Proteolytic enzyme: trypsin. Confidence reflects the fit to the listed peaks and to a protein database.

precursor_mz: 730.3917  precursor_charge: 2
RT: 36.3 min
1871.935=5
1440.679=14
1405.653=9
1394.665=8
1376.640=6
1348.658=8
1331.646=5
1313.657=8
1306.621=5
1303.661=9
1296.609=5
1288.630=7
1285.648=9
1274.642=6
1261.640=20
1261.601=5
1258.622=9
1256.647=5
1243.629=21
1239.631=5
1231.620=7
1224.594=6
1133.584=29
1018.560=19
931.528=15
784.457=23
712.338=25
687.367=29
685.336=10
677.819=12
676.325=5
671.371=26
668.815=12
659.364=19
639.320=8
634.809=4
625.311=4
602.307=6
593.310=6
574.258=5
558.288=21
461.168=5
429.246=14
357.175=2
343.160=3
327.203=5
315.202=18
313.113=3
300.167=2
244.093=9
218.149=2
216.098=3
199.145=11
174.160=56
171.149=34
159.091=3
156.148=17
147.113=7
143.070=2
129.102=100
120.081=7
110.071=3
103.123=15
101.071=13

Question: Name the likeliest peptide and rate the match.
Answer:
1) VVQDSFLIENPAK, 0.99

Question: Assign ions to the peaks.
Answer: y1 (147.113), y2 (218.149), y3 (315.202), y4 (429.246), y5 (558.288), y6 (671.371), y7 (784.457), y8 (931.528), y9 (1018.560), y10 (1133.584), y11 (1261.640), b2 (199.145), b3 (327.203), b6 (676.325), b12 (1313.657), y1-H2O (129.102), y11-H2O (1243.629), a2 (171.149), internal-VQD (343.160), internal-IEN (357.175), immonium Q (101.071), immonium F (120.081)

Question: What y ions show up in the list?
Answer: y1, y2, y3, y4, y5, y6, y7, y8, y9, y10 and y11.

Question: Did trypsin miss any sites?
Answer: Missed sites: 0.

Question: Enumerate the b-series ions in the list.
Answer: b2, b3, b6 and b12.

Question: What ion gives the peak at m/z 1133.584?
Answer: The signal at m/z 1133.584 is annotated y10: the last 10 residues (DSFLIENPAK), charge 1+.